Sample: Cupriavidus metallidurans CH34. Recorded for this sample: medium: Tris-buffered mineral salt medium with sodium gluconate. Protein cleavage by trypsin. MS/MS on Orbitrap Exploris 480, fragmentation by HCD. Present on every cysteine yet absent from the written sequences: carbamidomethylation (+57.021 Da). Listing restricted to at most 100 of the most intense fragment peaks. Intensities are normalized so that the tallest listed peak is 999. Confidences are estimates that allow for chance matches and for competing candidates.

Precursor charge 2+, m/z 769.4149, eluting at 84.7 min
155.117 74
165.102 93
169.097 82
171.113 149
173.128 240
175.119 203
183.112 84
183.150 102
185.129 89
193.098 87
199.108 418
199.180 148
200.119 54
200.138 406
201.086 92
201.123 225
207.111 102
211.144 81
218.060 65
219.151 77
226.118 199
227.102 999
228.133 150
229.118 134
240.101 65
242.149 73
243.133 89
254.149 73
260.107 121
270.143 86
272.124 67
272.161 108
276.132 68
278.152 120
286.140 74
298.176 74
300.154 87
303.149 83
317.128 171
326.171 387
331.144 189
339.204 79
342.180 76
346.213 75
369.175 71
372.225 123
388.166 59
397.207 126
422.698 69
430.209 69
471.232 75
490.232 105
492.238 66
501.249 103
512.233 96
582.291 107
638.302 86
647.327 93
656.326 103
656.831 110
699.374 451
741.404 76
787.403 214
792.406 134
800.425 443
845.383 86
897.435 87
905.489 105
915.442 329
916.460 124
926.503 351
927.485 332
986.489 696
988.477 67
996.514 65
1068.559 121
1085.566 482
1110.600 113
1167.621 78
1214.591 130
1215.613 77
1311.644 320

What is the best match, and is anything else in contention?
LLPEVADTPENALR
Chance of being right: 99%

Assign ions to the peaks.
175.119 -> y1, 699.374 -> y6, 800.425 -> y7, 915.442 -> y8, 986.489 -> y9, 1085.566 -> y10, 1214.591 -> y11, 1311.644 -> y12, 656.326 -> y12^2, 897.435 -> y8-18, 647.327 -> y12-18^2, 199.180 -> a2, 286.140 -> VAD internal, 300.154 -> EVA internal, 326.171 -> PEV internal, 397.207 -> PEVA internal, 512.233 -> PEVAD internal, 656.831 -> y12^2 13C

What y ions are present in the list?
y1, y6, y7, y8, y9, y10, y11 and y12.

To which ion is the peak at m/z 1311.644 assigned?
m/z 1311.644 is due to y12, that is, the last 12 residues (PEVADTPENALR), charge 1+.

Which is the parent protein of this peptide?
VacJ (Rmet_0707, Q1LQI3), residues 50 to 63.